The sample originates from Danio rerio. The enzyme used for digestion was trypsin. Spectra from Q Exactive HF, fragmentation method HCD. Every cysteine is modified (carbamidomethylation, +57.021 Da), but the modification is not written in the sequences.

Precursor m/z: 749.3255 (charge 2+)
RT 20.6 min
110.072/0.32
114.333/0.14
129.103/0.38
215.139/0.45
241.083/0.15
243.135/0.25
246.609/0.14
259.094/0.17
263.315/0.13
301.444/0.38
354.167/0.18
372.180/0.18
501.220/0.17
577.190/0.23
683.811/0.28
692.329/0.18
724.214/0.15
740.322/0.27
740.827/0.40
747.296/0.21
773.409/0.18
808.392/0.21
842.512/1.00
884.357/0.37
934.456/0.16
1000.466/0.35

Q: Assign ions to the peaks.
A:
110.072: immonium H
215.139: a2
241.083: internal EE-H2O
243.135: b2
259.094: internal EE
354.167: b3-H2O
372.180: b3
501.220: b4
577.190: y4
740.322: precursor-H2O^2+
740.827: precursor-H2O^2+ 13C
747.296: y6
808.392: b7
884.357: y7

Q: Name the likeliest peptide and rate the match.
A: ELEEIHGIHCNM[Oxidation] - 98%

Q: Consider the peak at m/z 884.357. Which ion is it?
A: Peak at m/z 884.357, assigned y7: the last 7 residues (HGIHCNM), charge 1+.